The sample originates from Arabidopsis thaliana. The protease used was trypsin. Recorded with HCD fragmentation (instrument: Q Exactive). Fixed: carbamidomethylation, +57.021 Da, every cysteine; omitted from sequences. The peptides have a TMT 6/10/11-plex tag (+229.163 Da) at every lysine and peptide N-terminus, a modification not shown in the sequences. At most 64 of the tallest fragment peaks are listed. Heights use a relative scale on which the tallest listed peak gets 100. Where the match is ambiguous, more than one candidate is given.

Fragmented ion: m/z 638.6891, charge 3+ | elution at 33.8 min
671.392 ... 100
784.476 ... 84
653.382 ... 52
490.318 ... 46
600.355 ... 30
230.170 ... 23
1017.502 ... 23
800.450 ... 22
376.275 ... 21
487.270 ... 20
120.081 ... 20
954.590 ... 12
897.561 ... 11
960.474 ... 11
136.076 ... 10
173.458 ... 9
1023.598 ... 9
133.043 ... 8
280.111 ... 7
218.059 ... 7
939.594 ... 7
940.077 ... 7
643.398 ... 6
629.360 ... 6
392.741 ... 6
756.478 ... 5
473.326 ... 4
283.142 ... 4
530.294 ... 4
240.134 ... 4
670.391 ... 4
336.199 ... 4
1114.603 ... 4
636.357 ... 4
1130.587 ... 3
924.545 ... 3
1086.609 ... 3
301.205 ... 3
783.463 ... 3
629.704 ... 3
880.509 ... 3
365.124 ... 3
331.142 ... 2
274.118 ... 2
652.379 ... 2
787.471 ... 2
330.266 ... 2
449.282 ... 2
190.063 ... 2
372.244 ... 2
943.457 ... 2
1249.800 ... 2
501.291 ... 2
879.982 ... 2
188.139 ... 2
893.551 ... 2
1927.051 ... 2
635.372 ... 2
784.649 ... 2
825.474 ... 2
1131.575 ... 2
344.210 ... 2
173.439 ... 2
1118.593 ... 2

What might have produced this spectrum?
AADLALLGCFYNK, 99%

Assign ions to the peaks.
Imm-F: 120.08
Imm-C(cam): 133.04
Imm-Y: 136.08
internal-GC-CO: 190.06
internal-GC: 218.06
intact tag: 230.17
b1+: 301.21
internal-LGC: 331.14
b2+: 372.24
y1+: 376.28
b3+: 487.27
y2+: 490.32
b4+: 600.36
y3-H2O+: 635.37
y3-NH3+: 636.36
a5+: 643.40
y3+: 653.38
b5+: 671.39
a6+: 756.48
b6+: 784.48
y4+: 800.45
b7+: 897.56
y5-NH3+: 943.46
b8+: 954.59
y5+: 960.47
y6+: 1017.50
b9+: 1114.60
y7+: 1130.59

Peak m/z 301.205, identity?
It is b1+ at m/z 301.205: the first residue (A), charge 1+.

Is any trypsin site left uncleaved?
No.

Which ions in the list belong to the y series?
y1, y2, y3, y4, y5, y6 and y7.